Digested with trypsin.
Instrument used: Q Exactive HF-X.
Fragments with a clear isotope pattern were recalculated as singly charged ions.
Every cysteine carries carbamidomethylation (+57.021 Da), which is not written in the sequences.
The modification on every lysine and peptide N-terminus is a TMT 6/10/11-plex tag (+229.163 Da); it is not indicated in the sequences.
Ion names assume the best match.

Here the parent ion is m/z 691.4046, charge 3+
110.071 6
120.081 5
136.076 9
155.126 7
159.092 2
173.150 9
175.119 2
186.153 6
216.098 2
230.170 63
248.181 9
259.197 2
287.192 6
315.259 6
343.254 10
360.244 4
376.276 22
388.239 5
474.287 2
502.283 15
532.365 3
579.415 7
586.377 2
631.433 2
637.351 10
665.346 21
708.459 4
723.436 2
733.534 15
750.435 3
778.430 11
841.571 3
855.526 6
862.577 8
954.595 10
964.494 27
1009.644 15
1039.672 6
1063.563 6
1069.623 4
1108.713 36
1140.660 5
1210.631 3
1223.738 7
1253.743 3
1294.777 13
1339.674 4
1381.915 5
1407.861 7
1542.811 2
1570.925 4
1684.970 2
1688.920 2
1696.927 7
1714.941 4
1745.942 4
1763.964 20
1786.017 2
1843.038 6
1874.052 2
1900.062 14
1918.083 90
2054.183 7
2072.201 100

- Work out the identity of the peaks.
  376.276 is y(1)+; 733.534 is y(2)+; 862.577 is y(3)+; 1009.644 is y(4)+; 1108.713 is y(5)+; 1223.738 is y(6)+; 1294.777 is y(7)+; 1407.861 is y(8)+; 1570.925 is y(9)+; 1684.970 is y(10)+; 1786.017 is y(11)+; 287.192 is b(1)+; 388.239 is b(2)+; 502.283 is b(3)+; 665.346 is b(4)+; 778.430 is b(5)+; 964.494 is b(7)+; 1063.563 is b(8)+; 1210.631 is b(9)+; 1339.674 is b(10)+; 1696.927 is b(11)+; 259.197 is a(1)+; 360.244 is a(2)+; 474.287 is a(3)+; 637.351 is a(4)+; 750.435 is a(5)+; 2072.201 is p+; 120.081 is Imm-F; 136.076 is Imm-Y; 230.170 is tag ion

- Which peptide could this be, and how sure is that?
  GTNYLADVFEKK
ID confidence: near certain

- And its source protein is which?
  Protein S100-A7 (S100A7, P31151), residues 51 to 62.

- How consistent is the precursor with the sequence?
  Expected m/z 691.4047; deviation -0.1 ppm.